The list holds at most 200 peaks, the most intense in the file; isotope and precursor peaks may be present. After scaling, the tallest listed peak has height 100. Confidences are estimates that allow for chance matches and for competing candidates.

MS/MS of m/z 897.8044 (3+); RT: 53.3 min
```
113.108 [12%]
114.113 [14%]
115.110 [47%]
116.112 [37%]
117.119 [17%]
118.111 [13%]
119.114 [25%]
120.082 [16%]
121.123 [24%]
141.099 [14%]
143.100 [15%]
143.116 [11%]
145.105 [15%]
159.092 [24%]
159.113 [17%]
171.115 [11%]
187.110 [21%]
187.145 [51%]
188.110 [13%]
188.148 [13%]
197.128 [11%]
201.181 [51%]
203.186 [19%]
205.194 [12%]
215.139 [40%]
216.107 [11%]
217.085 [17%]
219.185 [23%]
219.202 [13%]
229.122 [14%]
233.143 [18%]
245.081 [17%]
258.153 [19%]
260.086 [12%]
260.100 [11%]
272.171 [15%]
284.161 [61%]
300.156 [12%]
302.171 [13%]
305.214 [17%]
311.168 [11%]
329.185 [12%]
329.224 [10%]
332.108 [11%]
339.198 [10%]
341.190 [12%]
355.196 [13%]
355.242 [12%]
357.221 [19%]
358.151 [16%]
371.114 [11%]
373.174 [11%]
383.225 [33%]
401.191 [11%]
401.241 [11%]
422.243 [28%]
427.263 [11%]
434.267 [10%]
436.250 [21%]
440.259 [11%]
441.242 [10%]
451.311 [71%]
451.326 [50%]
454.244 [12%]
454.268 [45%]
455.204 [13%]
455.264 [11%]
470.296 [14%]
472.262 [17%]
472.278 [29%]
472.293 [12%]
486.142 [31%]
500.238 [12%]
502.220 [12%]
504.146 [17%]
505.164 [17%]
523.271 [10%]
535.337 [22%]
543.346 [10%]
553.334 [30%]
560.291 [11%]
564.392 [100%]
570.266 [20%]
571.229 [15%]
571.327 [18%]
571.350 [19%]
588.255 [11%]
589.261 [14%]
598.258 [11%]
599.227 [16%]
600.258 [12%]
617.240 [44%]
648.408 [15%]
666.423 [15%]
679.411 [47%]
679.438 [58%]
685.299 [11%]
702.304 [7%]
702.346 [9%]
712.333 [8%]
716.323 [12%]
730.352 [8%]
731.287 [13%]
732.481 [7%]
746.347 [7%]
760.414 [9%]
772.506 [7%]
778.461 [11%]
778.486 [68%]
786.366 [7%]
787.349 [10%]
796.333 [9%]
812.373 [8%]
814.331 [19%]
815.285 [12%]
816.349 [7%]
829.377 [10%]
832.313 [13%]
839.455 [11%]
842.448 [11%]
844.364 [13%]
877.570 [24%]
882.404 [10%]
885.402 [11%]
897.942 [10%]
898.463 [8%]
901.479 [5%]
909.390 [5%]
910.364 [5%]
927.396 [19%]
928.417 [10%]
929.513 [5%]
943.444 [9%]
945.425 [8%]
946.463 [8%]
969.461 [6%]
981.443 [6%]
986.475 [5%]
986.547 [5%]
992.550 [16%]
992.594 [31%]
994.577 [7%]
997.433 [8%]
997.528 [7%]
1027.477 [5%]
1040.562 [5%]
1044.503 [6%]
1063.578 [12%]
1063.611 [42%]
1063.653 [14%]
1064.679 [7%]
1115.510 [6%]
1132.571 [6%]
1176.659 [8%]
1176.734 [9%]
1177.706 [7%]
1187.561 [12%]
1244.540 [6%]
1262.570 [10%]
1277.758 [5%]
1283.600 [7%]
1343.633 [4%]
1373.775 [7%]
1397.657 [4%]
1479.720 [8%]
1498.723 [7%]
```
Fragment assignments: 564.392 [y2]; 451.311 [y1]; 778.486 [y4]; 284.161 [b3-H2O]; 679.438 [y3]; 187.145 [a2]; 115.110 [reporter]; 454.268 [b5-H2O]; 215.139 [b2]; 116.112 [reporter]; 383.225 [b4-H2O]; 553.334 [b6-H2O]; 472.278 [b5]; 119.114 [reporter]; 877.570 [y5]; 571.350 [b6]; 117.119 [reporter]; 305.214 [intact tag]; 114.113 [reporter]; 188.148 [a2 13C]; 118.111 [reporter]; 302.171 [b3]; 113.108 [reporter]; 1187.561 [b12]; 197.128 [b2-H2O]; 401.241 [b4]; 1283.600 [b13-NH3]; 901.479 [b9]
Possible identities:
1. TLSVAVTNDNGDITTIAQVVDLK(+304.21) (99%)
PTMs: an iTRAQ 8-plex tag on K23
Molecular formula: C109[13C]7H199N30[15N]O41
Calculated mass: 2690.4645 Da
Precursor mass error: -27.1 ppm
Intensity explained: 33%
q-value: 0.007
Observed mass: 2690.391 Da

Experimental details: Source species: Arachis hypogaea. Recorded for this sample: run type: fraction series; material: shell; extract: high-pH reversed-phase peptide fraction; itraq channels: mixed treatment conditions. Enzyme: trypsin. MS instrument: TripleTOF 5600.